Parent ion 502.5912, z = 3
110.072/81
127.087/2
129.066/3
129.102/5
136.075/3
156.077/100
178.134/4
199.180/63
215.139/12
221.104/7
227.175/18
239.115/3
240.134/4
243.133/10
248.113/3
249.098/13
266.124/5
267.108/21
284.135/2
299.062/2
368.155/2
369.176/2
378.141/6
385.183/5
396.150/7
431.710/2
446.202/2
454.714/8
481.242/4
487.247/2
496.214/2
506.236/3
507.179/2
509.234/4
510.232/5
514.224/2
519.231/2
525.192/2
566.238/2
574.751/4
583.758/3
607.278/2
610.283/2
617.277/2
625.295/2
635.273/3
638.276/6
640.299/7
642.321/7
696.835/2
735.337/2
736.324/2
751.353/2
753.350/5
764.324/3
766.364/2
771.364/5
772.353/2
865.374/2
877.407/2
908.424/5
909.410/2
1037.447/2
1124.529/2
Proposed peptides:
1. ILLEEHEKETQH: confident
Modifications: none; Elemental formula: C65H104N18O23; Error: -0.3 ppm; Bonds covered: 11 of 11; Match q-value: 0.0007; Order not shown by the fragments: none
Explained peaks:
- 156.077: y(1)+
- 110.072: immonium H
- 199.180: a(2)+
- 267.108: y(2)-NH3+
- 227.175: b(2)+
- 215.139: int(LE-CO)
- 243.133: int(LE)
- 454.714: y(7)++
- 396.150: int(EEH)
- 642.321: y(5)+
- 640.299: y(10)++
- 378.141: int(EEH-H2O)
- 753.350: y(6)-H2O+
- 771.364: y(6)+
- 266.124: y(2)-H2O+
- 510.232: y(8)-H2O++
- 385.183: y(3)+
- 908.424: y(7)+
- 509.234: int(LEEH)
- 574.751: y(9)-H2O++
- 583.758: y(9)++
- 284.135: y(2)+
- 514.224: y(4)+
- 519.231: y(8)++
- 446.202: y(7)-NH3++
- 625.295: y(5)-NH3+
- 525.192: int(EEHE)
- 696.835: y(11)++
- 368.155: y(3)-NH3+
- 496.214: y(4)-H2O+

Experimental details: Digestion of the proteins employed trypsin. Note that fragmentation was by HCD.